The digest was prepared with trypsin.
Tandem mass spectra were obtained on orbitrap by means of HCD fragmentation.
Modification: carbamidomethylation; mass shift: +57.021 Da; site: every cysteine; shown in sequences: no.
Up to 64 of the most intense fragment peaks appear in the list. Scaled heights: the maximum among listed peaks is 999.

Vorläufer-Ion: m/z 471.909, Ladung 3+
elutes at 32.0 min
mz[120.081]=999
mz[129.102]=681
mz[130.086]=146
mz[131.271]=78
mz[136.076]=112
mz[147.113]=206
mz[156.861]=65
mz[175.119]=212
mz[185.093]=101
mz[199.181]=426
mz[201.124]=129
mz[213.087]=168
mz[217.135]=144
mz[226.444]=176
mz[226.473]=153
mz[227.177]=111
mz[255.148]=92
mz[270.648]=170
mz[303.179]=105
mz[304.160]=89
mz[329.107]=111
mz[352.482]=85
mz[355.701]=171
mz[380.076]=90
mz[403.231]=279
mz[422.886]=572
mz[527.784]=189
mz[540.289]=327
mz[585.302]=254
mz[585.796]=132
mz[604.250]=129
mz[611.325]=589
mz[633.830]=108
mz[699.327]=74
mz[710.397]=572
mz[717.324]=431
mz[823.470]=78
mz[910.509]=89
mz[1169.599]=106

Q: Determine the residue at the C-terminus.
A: R, arginine.

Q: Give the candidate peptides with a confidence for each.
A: {"FPDGSSIVAHVER": 0.99}

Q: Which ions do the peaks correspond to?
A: 120.081 [imm(F)]; 175.119 [y1]; 185.093 [int. PD-CO]; 201.124 [int. SI]; 213.087 [int. PD]; 217.135 [a2]; 270.648 [y4++]; 304.160 [y2]; 355.701 [y6++]; 403.231 [y3]; 422.886 [y12+++]; 527.784 [y10++]; 540.289 [y4]; 585.302 [y11++]; 611.325 [y5]; 633.830 [y12++]; 710.397 [y6]; 823.470 [y7]; 910.509 [y8]; 1169.599 [y11]